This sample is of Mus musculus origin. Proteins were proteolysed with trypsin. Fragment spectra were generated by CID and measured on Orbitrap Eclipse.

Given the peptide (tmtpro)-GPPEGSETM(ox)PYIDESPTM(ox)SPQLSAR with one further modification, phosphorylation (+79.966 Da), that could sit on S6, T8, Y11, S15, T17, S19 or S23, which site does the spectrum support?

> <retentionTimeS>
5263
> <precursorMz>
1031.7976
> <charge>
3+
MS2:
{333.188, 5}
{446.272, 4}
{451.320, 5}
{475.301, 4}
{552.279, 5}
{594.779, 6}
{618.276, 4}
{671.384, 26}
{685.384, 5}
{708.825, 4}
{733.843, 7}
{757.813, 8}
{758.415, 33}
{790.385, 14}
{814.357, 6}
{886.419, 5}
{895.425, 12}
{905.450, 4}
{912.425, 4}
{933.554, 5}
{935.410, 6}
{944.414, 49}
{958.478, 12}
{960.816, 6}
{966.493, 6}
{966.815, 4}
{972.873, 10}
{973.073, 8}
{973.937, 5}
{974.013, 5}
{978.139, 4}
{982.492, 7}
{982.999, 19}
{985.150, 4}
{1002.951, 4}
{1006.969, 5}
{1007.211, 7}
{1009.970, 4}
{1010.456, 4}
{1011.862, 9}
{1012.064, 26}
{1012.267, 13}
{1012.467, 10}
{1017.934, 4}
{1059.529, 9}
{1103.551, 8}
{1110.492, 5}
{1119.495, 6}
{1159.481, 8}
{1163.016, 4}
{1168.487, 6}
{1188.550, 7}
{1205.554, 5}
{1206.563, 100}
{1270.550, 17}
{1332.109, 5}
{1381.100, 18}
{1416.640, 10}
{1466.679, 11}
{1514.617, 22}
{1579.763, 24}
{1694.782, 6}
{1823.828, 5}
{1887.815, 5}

y10++ at 552.279 and y10 at 1103.551: consistent with S15, not with T17. Putting the modification on S15 matches y11 at 1270.550, y13 at 1514.617 and b12 at 1579.763; putting it on Y11 does not. Judged by y10++ at 552.279, y7 at 758.415 and y10 at 1103.551, the fit is to S15 and not to S19. The peptide is (tmtpro)-GPPEGSETM(ox)PYIDES(ph)PTM(ox)SPQLSAR, with the modification on S15.

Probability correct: 99%
Fragment ions:
| m/z | ion |
|---|---|
| 1206.563 | b9 |
| 944.414 | y16++ |
| 758.415 | y7 |
| 671.384 | y6 |
| 1579.763 | b12 |
| 1514.617 | y13 |
| 1270.550 | y11 |
| 895.425 | y16-H3PO4++ |
| 958.478 | b7 |
| 1466.679 | b11 |
| 1416.640 | y13-H3PO4 |
| 1059.529 | b8 |
| 757.813 | y13++ |
| 1103.551 | y10 |
| 1188.550 | b9-H2O |
| 935.410 | y16-H2O++ |
| 814.357 | y14++ |
| 1694.782 | b13 |
| 1823.828 | b14 |
| 333.188 | y3 |
| 552.279 | y10++ |
| 1887.815 | y16 |
| 685.384 | b4 |
| 1017.934 | y17++ |
| 618.276 | int. PYIDE |
| 905.450 | y8 |
| 708.825 | y13-H3PO4++ |
| 446.272 | y4 |